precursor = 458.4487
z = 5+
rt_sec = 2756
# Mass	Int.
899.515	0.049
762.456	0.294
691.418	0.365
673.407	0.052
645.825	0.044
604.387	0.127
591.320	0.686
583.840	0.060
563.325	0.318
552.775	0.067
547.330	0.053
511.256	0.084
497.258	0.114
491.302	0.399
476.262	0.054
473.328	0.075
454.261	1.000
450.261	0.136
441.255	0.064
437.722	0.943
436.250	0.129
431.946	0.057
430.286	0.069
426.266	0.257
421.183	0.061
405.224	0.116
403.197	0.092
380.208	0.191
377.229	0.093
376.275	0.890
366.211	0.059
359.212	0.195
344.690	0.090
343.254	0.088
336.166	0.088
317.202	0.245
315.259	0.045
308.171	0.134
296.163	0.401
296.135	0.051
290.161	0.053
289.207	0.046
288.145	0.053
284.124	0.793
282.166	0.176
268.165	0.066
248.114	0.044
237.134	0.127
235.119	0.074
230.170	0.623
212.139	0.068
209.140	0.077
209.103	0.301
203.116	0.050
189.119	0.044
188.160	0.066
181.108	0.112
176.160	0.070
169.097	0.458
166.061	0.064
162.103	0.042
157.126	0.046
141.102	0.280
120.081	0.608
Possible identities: {"[TMT6plex]-SHHPADFTPAVHASLDK[TMT6plex]": 0.99}
Modified residues: a TMT 6/10/11-plex tag on the N-terminus and a TMT 6/10/11-plex tag on K17
Chemical formula: C97[13C]8H160N26[15N]2O29
Precursor mass error: -1.9 ppm
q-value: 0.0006
Observed mass: 2287.207 Da
Cleavage: one end was not made by the enzyme
Residues the ladder does not order: P9-A10
Assigned peaks: 120.08 imm(F) | 141.10 int(PA-CO) | 169.10 int(PA) | 181.11 int(HA-CO) | 209.10 int(HA) | 209.14 int(VH-CO) | 230.17 cleaved tag | 235.12 int(HP) | 237.13 int(VH) | 268.17 int(PAV) | 284.12 int(PAD) | 289.21 a1 | 296.14 int(HAS) | 296.16 b3²⁺ | 308.17 int(AVH) | 317.20 b1 | 344.69 b4²⁺ | 376.28 y1 | 380.21 b5²⁺ | 405.22 int(PAVH) | 421.18 int(HPAD) | 426.27 a2 | 436.25 b2-H2O | 437.72 b6²⁺ | 441.26 y6-H2O²⁺ | 450.26 y6²⁺ | 454.26 b2 | 476.26 int(PAVHA) | 491.30 y2 | 511.26 b7²⁺ | 552.78 b8-H2O²⁺ | 563.33 a3 | 583.84 y9²⁺ | 591.32 b3 | 604.39 y3 | 645.83 b10²⁺ | 673.41 y4-H2O | 691.42 y4 | 762.46 y5 | 899.52 y6

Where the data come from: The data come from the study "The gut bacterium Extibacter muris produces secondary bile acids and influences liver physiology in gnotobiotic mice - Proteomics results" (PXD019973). Organism: Mus musculus. Experimental condition: material: liver. Digestion of the proteins employed trypsin. Acquired on Q Exactive HF.